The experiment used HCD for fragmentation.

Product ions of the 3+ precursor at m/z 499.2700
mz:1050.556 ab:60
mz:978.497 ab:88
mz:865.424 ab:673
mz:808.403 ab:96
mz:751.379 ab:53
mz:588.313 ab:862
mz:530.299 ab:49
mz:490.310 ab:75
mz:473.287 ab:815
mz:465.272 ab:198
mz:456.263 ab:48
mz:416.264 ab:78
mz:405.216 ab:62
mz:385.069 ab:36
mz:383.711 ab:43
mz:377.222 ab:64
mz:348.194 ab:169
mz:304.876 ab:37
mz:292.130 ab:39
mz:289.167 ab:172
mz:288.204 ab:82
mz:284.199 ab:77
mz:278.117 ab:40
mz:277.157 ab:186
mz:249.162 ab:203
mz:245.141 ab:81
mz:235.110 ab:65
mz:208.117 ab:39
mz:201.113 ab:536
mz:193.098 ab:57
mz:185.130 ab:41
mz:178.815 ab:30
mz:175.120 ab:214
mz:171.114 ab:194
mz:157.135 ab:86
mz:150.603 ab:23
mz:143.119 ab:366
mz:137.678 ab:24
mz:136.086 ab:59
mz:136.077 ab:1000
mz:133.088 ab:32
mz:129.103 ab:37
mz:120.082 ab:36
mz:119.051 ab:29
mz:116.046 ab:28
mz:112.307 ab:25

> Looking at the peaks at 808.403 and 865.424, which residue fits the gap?
Gap: 57.021 | Match: glycine (G) | Residue mass: 57.021

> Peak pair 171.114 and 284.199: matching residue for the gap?
gap=113.085; residue=leucine or isoleucine (L/I); residue mass=113.084

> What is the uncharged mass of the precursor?
Using (m/z − 1.00728) × 3, the mass is 1494.788 Da.

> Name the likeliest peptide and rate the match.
{"GLLYAIGGYDGQLR": 0.90}

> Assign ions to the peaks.
136.077	imm(Y)
143.119	a2
157.135	AI-CO internal
171.114	b2
175.120	y1
185.130	AI internal
235.110	YA internal
249.162	LY-CO internal
277.157	LY internal
278.117	GGY internal
284.199	b3
288.204	y2
348.194	LYA internal
405.216	YAIG internal
416.264	y3
456.263	y4-NH3
473.287	y4
588.313	y5
751.379	y6
808.403	y7
865.424	y8

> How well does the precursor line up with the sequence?
Error +3.4 ppm vs. calculated m/z 499.2683.